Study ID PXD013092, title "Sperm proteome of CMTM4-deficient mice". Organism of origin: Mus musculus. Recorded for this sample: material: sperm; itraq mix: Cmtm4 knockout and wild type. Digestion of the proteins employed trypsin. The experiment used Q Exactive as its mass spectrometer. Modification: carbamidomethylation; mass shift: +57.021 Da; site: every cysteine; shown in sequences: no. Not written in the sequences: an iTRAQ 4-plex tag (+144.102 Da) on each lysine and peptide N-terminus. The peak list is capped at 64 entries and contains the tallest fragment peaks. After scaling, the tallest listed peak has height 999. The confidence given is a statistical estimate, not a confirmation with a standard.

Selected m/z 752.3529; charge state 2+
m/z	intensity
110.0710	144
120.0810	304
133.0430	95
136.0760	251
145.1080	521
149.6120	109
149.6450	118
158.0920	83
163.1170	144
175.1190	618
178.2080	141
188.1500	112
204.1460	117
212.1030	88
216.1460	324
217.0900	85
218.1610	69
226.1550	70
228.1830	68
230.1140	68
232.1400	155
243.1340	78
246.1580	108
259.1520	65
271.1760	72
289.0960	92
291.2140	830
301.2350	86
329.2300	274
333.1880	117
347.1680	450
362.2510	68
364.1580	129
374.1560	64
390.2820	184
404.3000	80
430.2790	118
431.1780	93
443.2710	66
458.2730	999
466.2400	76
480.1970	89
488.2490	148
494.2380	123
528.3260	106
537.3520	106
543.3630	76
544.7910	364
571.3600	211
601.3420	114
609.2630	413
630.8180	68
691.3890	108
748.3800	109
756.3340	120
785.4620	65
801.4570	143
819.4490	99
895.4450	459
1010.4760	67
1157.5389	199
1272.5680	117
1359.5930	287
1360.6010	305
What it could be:
- SDFDFCQTAIR (confidence 0.99)
PTMs: only the fixed ones; Precursor error: -2.2 ppm; Matched intensity: 35%; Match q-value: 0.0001; Protein: Threonine synthase-like 1 (Thnsl1, Q8BH55); Organism: Mus musculus; Measured neutral mass: 1502.691 Da; Residues the ladder does not order: C6-I10
Identified fragments:
- F immonium, 120.0810
- C(cam) immonium, 133.0430
- cleaved tag, 145.1080
- y1-NH3, 158.0920
- y1, 175.1190
- a1, 204.1460
- b1, 232.1400
- y2-NH3, 271.1760
- b2, 347.1680
- a3, 466.2400
- b3, 494.2380
- b4, 609.2630
- y6, 748.3800
- b5, 756.3340
- y7, 895.4450
- y8, 1010.4760
- y9, 1157.5389
- y10, 1272.5680